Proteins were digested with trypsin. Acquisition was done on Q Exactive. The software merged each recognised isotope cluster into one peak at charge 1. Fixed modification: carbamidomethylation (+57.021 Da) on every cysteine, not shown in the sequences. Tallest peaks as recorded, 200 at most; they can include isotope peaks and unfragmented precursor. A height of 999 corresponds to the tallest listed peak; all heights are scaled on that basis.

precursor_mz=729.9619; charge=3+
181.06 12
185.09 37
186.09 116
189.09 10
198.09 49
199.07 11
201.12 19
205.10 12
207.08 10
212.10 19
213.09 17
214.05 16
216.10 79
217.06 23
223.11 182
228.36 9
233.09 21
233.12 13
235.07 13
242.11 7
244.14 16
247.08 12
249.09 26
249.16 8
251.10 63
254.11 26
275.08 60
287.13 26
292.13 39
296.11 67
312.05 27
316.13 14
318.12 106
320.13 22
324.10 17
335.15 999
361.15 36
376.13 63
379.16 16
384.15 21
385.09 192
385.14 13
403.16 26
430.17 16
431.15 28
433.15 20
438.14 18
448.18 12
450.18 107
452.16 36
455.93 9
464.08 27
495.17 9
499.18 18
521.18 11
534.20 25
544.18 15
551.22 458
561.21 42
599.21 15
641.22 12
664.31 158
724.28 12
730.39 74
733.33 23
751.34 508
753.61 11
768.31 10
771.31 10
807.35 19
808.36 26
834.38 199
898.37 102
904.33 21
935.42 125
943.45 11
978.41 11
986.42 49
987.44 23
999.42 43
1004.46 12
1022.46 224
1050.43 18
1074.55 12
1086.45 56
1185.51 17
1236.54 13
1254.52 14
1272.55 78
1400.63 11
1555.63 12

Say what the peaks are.
b2 at 186.09, int(ST) at 189.09, int(TN-H2O) at 198.09, int(SI) at 201.12, int(M[+15.9949]S-CO) at 207.08, int(TN) at 216.10, int(M[+15.9949]S-H2O) at 217.06, int(SY-CO) at 223.11, int(SY-H2O) at 233.09, int(M[+15.9949]S) at 235.07, int(NC-CO) at 247.08, int(TM[+15.9949]) at 249.09, int(SY) at 251.10, int(NC) at 275.08, b3 at 287.13, int(YQ) at 292.13, int(CY-CO) at 296.11, y2-NH3 at 318.12, int(CY) at 324.10, y2 at 335.15, int(YQS-H2O) at 361.15, int(TNC) at 376.13, int(YQS) at 379.16, b4-NH3 at 384.15, y3-NH3 at 433.15, int(NCY) at 438.14, y3 at 450.18, int(CYQ) at 452.16, y4-NH3 at 534.20, b5-NH3 at 544.18, y4 at 551.22, b5 at 561.21, y5 at 664.31, b6 at 724.28, y6-H2O at 733.33, y6 at 751.34, y7-CH4SO at 834.38, y7 at 898.37, y8-CH4SO at 935.42, y8 at 999.42, y9-CH4SO at 1022.46, y9 at 1086.45, y10-CH4SO at 1185.51, y11-CH4SO at 1272.55

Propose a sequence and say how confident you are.
GQTNCYQSYSTM[+15.9949]SITDCR (confidence 0.99)

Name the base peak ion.
The peak at m/z 335.15 is assigned to y2, which represents the last 2 residues (CR), charge 1+.

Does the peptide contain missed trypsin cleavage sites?
Zero.

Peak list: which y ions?
y2, y3, y4, y5, y6, y7, y8 and y9.

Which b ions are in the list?
b2, b3, b5 and b6.